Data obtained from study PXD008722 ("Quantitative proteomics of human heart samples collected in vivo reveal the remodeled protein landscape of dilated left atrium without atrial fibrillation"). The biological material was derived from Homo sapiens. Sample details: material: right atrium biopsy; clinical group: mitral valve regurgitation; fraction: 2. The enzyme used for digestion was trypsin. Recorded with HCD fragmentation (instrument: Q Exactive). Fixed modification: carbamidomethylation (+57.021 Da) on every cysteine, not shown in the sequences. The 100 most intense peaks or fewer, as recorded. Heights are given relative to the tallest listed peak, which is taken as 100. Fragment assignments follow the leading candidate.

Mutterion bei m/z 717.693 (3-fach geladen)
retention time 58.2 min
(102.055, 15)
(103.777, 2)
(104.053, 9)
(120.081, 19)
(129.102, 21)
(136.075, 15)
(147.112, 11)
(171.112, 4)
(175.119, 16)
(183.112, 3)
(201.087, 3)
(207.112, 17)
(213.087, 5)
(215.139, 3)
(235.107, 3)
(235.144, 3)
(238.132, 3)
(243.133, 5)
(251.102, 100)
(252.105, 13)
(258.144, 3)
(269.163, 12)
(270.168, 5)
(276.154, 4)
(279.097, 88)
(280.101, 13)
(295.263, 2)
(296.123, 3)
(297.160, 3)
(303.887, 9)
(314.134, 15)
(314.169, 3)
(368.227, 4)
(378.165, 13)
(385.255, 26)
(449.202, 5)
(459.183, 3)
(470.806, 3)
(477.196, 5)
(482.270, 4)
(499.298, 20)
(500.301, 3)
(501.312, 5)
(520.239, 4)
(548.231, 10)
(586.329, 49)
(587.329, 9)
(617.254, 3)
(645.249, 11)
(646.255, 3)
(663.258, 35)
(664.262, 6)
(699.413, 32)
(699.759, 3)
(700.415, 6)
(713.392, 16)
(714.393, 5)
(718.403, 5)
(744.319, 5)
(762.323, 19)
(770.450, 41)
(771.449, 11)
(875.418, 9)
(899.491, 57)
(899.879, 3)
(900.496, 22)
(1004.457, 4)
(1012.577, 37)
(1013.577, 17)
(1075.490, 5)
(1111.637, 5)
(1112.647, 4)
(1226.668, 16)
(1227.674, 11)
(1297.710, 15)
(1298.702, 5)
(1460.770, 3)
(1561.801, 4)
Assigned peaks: 102.055 imm(E), 136.075 imm(Y), 175.119 y1, 201.087 int. EA, 207.112 int. YA-28, 213.087 int. PD, 215.139 int. IE-28, 235.107 int. YA, 243.133 int. IE, 251.102 a2, 252.105 a2 M+1, 279.097 b2, 280.101 b2 M+1, 296.123 int. PDT-18, 314.134 int. PDT, 314.169 int. IEA, 368.227 y3-17, 378.165 b3, 385.255 y3, 449.202 int. YADV, 477.196 int. PDTY, 482.270 y4-17, 499.298 y4, 500.301 y4 M+1, 548.231 int. PDTYA, 586.329 y5, 587.329 y5 M+1, 663.258 int. PDTYAD, 664.262 int. PDTYAD M+1, 699.413 y6, 700.415 y6 M+1, 770.450 y7, 771.449 y7 M+1, 899.491 y8, 900.496 y8 M+1, 1012.577 y9, 1013.577 y9 M+1, 1111.637 y10, 1112.647 y10 M+1, 1226.668 y11, 1227.674 y11 M+1, 1297.710 y12, 1298.702 y12 M+1, 1460.770 y13
ID: DYVPDTYADVIEALSNPIR
Probability: 99%
Modified residues: none
Molecular formula: C96H147N23O33
Intensity explained: 78%
Bonds covered: 14 of 18
Protein: 1-phosphatidylinositol 4,5-bisphosphate phosphodiesterase beta-1 (PLCB1, Q9NQ66)
Location: 797-815
Organism: Homo sapiens
Order not shown by the fragments: D1-Y2, P4-T6, P17-I18